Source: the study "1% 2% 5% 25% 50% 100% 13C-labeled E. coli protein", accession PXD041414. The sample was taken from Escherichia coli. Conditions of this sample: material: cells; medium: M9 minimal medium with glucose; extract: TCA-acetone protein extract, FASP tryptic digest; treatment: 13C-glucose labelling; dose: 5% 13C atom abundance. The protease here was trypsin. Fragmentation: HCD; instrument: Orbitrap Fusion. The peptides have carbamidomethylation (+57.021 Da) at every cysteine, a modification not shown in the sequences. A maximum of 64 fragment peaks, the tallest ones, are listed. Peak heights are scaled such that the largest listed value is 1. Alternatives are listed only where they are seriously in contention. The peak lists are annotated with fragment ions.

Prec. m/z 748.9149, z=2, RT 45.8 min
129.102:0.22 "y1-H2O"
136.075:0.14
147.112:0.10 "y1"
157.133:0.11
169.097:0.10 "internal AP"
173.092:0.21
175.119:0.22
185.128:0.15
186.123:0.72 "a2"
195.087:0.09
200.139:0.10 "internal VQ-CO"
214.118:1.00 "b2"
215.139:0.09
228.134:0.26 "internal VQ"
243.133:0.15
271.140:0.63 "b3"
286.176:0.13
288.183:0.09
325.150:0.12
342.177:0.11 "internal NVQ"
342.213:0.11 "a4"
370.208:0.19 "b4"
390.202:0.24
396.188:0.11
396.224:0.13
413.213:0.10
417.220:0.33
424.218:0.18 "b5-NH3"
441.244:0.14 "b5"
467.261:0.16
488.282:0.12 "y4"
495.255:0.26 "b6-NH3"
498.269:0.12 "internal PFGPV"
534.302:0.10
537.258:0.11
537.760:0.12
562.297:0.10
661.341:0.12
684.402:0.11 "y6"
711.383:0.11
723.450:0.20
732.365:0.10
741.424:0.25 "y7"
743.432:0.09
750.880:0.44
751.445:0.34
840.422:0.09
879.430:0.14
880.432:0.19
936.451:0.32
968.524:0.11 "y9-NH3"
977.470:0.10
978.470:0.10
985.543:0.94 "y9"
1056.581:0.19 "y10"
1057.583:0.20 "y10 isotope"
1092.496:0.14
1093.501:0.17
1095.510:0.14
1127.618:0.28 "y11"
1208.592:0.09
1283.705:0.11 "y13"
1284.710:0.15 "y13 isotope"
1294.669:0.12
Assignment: NVGVAAPFGPVNVQK (confident, 99%)
Mods: none
Precursor mass error: +0.4 ppm
Share of listed intensity explained: 53%
Bond coverage: 9 of 14
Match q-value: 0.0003
Protein match: Uncharacterized protein YidR (yidR, P31455)
Location: 170-184
Species: Escherichia coli
Measured neutral mass: 1495.815 Da
Residues the ladder does not order: N1-V2, P7-F8, P10-V11, N12-Q14